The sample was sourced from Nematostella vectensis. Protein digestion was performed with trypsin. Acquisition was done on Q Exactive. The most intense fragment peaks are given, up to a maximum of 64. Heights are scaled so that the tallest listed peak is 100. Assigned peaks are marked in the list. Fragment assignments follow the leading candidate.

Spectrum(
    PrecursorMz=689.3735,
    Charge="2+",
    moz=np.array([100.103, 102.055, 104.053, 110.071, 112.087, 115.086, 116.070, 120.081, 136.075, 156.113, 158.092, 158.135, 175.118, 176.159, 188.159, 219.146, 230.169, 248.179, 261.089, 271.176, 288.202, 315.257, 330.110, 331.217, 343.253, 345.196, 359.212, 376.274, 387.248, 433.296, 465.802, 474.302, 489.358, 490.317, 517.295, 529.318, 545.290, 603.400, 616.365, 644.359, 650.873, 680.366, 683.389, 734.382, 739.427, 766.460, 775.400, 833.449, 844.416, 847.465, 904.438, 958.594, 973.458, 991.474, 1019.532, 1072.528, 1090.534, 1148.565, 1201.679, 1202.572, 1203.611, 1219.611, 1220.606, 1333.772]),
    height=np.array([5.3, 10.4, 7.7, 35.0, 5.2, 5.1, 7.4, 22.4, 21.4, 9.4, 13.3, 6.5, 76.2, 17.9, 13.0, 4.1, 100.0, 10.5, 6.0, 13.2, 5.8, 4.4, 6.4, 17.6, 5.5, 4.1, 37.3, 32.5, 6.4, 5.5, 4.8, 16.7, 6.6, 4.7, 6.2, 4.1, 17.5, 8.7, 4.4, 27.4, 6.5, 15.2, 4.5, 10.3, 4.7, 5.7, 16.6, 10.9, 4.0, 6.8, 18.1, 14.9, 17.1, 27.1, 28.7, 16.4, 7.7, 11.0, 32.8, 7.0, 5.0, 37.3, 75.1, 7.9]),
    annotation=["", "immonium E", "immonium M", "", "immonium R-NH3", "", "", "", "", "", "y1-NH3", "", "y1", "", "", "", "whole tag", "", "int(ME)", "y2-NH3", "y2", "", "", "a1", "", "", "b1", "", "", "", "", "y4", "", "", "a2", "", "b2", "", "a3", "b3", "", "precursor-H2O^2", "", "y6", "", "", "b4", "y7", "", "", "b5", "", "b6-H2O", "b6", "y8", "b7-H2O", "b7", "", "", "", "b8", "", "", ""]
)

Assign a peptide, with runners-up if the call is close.
[+229.1629]-EWVMESVIR - 0.99

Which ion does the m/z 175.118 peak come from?
At m/z 175.118: y1, corresponding to the last residue (R), charge 1+.